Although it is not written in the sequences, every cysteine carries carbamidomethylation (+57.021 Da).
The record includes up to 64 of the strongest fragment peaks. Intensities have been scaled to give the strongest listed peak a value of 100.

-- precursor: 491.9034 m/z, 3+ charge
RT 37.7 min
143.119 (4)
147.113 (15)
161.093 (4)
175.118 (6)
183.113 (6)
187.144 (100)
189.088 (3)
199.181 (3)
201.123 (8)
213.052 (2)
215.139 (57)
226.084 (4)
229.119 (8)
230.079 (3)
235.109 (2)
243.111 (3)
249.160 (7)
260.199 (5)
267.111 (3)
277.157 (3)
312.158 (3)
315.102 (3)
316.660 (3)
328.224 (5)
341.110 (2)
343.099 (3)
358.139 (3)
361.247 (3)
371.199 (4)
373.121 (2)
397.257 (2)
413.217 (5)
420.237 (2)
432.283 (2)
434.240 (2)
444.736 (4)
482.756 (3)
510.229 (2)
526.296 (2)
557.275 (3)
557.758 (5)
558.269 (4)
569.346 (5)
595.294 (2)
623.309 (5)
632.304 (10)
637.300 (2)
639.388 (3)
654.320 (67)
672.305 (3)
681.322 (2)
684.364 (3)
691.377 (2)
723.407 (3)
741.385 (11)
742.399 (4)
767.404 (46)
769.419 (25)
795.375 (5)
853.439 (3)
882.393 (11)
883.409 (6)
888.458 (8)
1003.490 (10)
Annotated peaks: 147.113: y1, 260.199: y2, 361.247: y3, 432.283: y4, 569.346: y5, 684.364: y6, 741.385: y7, 371.199: y7^2+, 888.458: y8, 444.736: y8^2+, 1003.490: y9, 229.119: b2, 557.275: y10-H2O^2+, 557.758: y10-NH3^2+, 672.305: y12-NH3^2+, 201.123: a2
Best match: LDNQDFGDHATLK (prob. 99%)
Share of listed intensity explained: 18%
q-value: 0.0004
From protein: Alpha-2-antiplasmin (Serpinf2, Q61247)
Location: 52-64
Taxon: Mus musculus
Precursor neutral mass: 1472.688 Da
Order taken from the database: L1-D2, N3-Q4

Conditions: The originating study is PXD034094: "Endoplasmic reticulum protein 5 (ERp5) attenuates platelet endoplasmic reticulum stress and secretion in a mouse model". Sample origin: Mus musculus. Digestion of the proteins employed trypsin. Fragmentation was carried out by HCD, with Q Exactive HF as the instrument.